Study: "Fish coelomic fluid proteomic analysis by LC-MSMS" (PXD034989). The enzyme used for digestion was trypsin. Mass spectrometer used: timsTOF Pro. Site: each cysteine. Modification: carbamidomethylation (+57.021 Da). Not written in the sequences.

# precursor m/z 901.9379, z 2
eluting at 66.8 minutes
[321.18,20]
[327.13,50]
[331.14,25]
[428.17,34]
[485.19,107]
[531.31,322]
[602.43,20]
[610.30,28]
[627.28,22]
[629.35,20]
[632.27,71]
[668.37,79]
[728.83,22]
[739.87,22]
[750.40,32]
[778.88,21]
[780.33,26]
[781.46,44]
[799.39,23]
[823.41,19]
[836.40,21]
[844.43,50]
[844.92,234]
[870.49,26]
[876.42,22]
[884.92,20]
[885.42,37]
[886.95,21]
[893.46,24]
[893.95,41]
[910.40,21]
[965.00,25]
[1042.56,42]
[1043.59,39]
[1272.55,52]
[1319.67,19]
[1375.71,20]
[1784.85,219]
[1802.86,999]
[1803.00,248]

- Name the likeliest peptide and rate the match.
  DPNTGFEFNLHPLSSK
Est. probability: 99%

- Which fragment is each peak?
  y3 at 321.18, y5 at 531.31, y6 at 668.37, y7 at 781.46, y9 at 1042.56, y12 at 1375.71, y15(2+) at 844.43, b3 at 327.13, b5 at 485.19, b6 at 632.27, b11 at 1272.55, p at 1802.86

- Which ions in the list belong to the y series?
  y3, y5, y6, y7, y9, y12 and y15.

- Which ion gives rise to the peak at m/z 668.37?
  mz=668.37; ion=y6; description=the last 6 residues (HPLSSK), charge 1+

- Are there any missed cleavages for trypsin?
  No missed cleavages.

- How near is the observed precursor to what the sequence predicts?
  Calc. m/z 901.9390, error -1.3 ppm.